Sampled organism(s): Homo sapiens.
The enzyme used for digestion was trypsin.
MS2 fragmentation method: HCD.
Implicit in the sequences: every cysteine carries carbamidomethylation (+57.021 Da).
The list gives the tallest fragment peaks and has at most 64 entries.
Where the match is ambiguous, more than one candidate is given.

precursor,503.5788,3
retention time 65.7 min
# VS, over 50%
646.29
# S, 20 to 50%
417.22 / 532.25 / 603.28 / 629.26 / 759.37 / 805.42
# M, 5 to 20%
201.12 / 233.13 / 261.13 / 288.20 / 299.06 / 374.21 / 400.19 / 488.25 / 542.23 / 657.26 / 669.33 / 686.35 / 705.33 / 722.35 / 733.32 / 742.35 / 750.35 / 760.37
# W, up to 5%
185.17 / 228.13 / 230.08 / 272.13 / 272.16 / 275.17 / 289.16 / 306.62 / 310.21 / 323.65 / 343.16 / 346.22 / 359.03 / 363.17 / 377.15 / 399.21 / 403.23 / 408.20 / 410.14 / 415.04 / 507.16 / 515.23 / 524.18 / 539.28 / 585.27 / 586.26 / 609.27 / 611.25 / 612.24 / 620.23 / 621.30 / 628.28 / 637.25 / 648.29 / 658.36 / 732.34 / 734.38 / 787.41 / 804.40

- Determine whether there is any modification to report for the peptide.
  Yes. Modification list: oxidation on M1.

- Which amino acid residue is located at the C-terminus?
  Arginine, symbol R.

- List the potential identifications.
  M[Oxidation]LLNDFLNDQNR (very high)

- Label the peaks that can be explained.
  289.16 [y2], 417.22 [y3], 532.25 [y4], 646.29 [y5], 323.65 [y5^2], 759.37 [y6], 261.13 [b2], 374.21 [b3], 488.25 [b4], 603.28 [b5], 750.35 [b6], 272.13 [y2-17], 399.21 [y3-18], 400.19 [y3-17], 628.28 [y5-18], 629.26 [y5-17], 742.35 [y6-17], 310.21 [b3-64], 539.28 [b5-64], 585.27 [b5-18], 586.26 [b5-17], 686.35 [b6-64], 732.34 [b6-18], 733.32 [b6-17], 233.13 [a2], 346.22 [a3], 722.35 [a6], 228.13 [internal LN], 230.08 [internal ND], 343.16 [internal LND], 377.15 [internal NDF]

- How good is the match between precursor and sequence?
  The m/z should be 503.5769 in theory, so the error is +3.7 ppm.

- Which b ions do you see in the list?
  b2, b3, b4, b5 and b6.

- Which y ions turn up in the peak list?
  y2, y3, y4, y5 and y6.